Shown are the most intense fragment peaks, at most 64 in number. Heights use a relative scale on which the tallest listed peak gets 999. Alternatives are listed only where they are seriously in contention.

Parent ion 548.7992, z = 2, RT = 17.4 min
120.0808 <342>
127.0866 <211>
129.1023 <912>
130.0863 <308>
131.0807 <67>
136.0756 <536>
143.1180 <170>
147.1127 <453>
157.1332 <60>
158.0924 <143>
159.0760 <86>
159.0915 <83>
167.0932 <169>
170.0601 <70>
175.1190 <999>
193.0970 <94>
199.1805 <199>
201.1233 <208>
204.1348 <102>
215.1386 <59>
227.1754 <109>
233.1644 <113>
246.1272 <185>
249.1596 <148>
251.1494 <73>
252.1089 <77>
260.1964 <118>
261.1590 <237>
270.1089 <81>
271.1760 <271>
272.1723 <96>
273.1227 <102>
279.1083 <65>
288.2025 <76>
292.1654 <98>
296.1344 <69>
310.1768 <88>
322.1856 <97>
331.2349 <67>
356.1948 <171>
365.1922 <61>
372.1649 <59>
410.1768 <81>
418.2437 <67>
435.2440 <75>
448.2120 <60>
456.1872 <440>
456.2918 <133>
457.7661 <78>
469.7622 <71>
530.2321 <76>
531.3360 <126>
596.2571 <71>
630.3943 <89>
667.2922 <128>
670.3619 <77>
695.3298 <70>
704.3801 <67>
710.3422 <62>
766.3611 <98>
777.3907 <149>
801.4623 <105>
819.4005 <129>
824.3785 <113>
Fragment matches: {"y1 +K": 147.1127, "y2 +L": 260.1964, "y3 +A": 331.2349, "y7": 801.4623, "y8²⁺ +H": 469.7622, "b1 +[Carbamidomethyl]-T": 159.0760, "b2 +H": 296.1344, "b3 +N": 410.1768, "b4 +W": 596.2571, "b5 +A": 667.2922, "b6 +V": 766.3611, "y1-H2O": 129.1023, "y1-NH3": 130.0863, "a1": 131.0807, "immonium W": 159.0915}
Potential peptides:
- [Carbamidomethyl]-THNWAVALK	85%
Chemical formula: C50H77N15O13 | Theoretical neutral mass: 1095.5825 Da | Mass error: +1.2 ppm | Matched intensity: 27% | Backbone bonds with an ion: 8 of 8 | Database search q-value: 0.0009 | Precursor neutral mass: 1095.584 Da

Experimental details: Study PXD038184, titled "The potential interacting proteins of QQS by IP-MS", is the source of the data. The sample was taken from Arabidopsis thaliana. Recorded for this sample: material: anthers; time: flower stage 12-15; extract: immunoprecipitate. The enzyme used for digestion was trypsin. Fragmentation by HCD; spectra measured on LTQ.